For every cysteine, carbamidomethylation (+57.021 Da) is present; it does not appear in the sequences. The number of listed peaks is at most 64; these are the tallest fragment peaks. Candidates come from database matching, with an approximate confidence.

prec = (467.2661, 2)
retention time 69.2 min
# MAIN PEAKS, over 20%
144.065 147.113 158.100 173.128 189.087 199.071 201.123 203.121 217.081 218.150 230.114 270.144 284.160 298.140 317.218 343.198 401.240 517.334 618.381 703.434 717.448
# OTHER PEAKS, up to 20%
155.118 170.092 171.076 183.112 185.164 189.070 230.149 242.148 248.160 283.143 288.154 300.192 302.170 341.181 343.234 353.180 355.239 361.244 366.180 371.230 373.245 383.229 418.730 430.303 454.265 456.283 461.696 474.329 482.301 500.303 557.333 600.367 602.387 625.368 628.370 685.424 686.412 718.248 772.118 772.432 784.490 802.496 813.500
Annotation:
147.113 → y1
189.087 → a2
199.071 → b2-18
201.123 → y2-17
217.081 → b2
218.150 → y2
284.160 → internal TVT-18
288.154 → a3
298.140 → b3-18
300.192 → y3-17
302.170 → internal TVT
317.218 → y3
371.230 → internal SIVA
401.240 → y8-17^2+
430.303 → y4
500.303 → y5-17
517.334 → y5
600.367 → y6-18
618.381 → y6
717.448 → y7
Matches:
* DTVTSIVAK (prob. 99%)
Mods: none
Molecular formula: C40H72N10O15
Error: -0.2 ppm
Intensity explained: 51%
Source protein: Porin (B9G79_16030, A0A1Z3NC01)
Protein's organism: Bdellovibrio bacteriovorus
Residues whose order the peaks leave open: D1-T2
Probable co-eluting peptide: MVTQILTK, 2+, precursor 467.28. Ions: y2 248.160, y3 361.244, y4 474.329, y5 602.387, y6 703.434

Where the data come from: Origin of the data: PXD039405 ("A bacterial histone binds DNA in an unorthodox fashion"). Sample details: organism: Bdellovibrio bacteriovorus; material: cells; extract: whole cell extract; method: Q Exactive, HCD, 120 min gradient. Digestion enzyme: trypsin. The technique used to fragment the peptides was HCD.